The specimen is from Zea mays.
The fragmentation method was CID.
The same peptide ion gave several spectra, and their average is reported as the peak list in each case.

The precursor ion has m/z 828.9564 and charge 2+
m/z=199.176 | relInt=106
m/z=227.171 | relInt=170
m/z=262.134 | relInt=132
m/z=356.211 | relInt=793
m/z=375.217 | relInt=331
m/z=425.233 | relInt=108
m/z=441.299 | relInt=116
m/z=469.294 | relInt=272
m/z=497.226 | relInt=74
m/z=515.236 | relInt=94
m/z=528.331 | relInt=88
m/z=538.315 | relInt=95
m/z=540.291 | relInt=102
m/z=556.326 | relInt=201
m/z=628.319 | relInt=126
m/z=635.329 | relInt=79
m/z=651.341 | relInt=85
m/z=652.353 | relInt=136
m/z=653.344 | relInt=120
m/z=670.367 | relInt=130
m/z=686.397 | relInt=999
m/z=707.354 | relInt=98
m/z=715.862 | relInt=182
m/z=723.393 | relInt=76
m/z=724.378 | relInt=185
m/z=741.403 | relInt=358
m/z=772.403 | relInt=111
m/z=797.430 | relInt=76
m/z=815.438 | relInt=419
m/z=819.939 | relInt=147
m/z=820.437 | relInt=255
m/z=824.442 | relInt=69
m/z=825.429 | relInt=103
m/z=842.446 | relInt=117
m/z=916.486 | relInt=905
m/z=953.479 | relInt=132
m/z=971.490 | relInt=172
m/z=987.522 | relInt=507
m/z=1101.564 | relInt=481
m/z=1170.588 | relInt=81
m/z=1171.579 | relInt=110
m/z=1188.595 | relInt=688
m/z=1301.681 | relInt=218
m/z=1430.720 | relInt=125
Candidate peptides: {"LLELSNATEPTILDK": "confident, 99%"}
Elemental formula: C73H125N17O26; Calculated monoisotopic mass: 1655.8982 Da
Annotated peaks: 262.134 is y_2; 375.217 is y_3; 686.397 is y_6; 815.438 is y_7; 916.486 is y_8; 987.522 is y_9; 1101.564 is y_10; 1188.595 is y_11; 1301.681 is y_12; 651.341 is y_12^2; 1430.720 is y_13; 715.862 is y_13^2; 772.403 is y_14^2; 227.171 is b_2; 356.211 is b_3; 469.294 is b_4; 556.326 is b_5; 670.367 is b_6; 741.403 is b_7; 842.446 is b_8; 971.490 is b_9; 797.430 is y_7-H2O; 1170.588 is y_11-H2O; 1171.579 is y_11-NH3; 707.354 is y_13-NH3^2; 538.315 is b_5-H2O; 652.353 is b_6-H2O; 653.344 is b_6-NH3; 723.393 is b_7-H2O; 724.378 is b_7-NH3; 824.442 is b_8-H2O; 825.429 is b_8-NH3; 953.479 is b_9-H2O; 199.176 is a_2; 441.299 is a_4; 528.331 is a_5; 819.939 is precursor-H2O^2; 820.437 is precursor-NH3^2; 540.291 is internal PTILD